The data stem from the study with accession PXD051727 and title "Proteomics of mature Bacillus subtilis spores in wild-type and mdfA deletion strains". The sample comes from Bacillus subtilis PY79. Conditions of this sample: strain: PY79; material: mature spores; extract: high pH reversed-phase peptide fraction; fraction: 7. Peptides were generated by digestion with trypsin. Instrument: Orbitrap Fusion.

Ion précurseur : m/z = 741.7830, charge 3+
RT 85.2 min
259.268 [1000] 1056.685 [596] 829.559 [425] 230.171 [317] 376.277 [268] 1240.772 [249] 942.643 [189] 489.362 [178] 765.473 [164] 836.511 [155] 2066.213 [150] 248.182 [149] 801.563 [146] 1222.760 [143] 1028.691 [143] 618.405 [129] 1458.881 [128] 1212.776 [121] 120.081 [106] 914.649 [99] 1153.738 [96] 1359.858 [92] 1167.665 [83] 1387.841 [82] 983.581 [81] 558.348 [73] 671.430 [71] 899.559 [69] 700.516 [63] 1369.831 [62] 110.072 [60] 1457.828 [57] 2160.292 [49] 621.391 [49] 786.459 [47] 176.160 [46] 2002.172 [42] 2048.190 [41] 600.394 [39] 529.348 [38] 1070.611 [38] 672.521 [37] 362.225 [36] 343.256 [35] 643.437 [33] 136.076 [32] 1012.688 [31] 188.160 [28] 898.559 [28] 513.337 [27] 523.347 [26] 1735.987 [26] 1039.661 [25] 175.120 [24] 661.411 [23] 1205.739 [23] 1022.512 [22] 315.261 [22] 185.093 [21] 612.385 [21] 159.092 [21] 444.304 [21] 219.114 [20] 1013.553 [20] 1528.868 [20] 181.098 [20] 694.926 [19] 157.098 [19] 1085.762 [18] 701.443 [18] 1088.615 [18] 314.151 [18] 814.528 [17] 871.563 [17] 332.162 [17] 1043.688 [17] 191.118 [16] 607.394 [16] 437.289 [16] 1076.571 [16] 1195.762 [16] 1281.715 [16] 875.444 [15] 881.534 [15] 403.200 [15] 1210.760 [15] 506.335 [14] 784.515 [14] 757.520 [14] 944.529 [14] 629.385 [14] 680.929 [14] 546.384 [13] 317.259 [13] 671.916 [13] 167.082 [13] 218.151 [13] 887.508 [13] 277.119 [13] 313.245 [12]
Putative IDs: {"[TMT6plex]-LK[TMT6plex]EINPSFAFEIK[TMT6plex]": "firm, 99%"}
Calculated mass: 2222.3283 Da
Explained peaks:
120.081 → immonium F
157.098 → internal PS-28
167.082 → internal PS-18
185.093 → internal PS
191.118 → internal FA-28
219.114 → internal FA
230.171 → intact tag
277.119 → internal FE
314.151 → internal PSF-18
315.261 → a1
332.162 → internal PSF
343.256 → b1
376.277 → y1
403.200 → internal PSFA
489.362 → y2
600.394 → y3-18
618.405 → y3
672.521 → a2
700.516 → b2
765.473 → y4
801.563 → a3
829.559 → b3
836.511 → y5
914.649 → a4
942.643 → b4
983.581 → y6
1028.691 → a5
1039.661 → b5-17
1056.685 → b5
1070.611 → y7
1153.738 → b6
1167.665 → y8
1212.776 → a7
1222.760 → b7-18
1240.772 → b7
1281.715 → y9
1369.831 → b8-18
1387.841 → b8
1458.881 → b9